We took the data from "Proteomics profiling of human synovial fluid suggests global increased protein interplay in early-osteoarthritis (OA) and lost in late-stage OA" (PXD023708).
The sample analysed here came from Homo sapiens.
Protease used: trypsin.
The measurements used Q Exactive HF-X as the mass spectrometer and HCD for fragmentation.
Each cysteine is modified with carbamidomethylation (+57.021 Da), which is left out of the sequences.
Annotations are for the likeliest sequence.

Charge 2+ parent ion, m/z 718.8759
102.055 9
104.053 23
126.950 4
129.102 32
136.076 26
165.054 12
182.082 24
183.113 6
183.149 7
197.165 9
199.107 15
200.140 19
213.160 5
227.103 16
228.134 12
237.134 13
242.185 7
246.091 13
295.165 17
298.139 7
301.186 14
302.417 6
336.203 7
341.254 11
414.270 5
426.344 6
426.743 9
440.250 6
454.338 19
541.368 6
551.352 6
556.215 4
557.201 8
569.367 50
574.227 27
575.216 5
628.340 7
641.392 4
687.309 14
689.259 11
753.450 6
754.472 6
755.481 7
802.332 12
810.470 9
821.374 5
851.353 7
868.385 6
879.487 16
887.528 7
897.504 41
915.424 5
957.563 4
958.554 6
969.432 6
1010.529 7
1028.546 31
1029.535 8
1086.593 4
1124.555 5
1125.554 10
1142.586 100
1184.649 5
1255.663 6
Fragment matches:
ion	m/z
y1	182.082
y2	295.165
y8	868.385
b2	242.185
b3	341.254
b4	454.338
b5	569.367
b7	753.450
b8	810.470
b9	897.504
b10	1028.546
b11	1142.586
b12	1255.663
b12++	628.340
y8-NH3	851.353
b5-H2O	551.352
b9-H2O	879.487
b9-H2O++	440.250
b10-H2O	1010.529
b11-NH3	1125.554
a4	426.344
a5	541.368
int(NI-CO)	200.140
int(IV)	213.160
int(NI)	228.134
int(MN)	246.091
int(PSGSMN)	574.227
immonium M	104.053
immonium Y	136.076
Possible identities:
- KIVLDPSGSMNIY (99%)
Calculated mass: 1435.7381 Da
Bond coverage: 10 of 12
Protein: Complement factor B (CFB, P00751)
Organism: Homo sapiens
Termini: one end was not made by the enzyme
Residues whose order the peaks leave open: K1-I2, P6-S7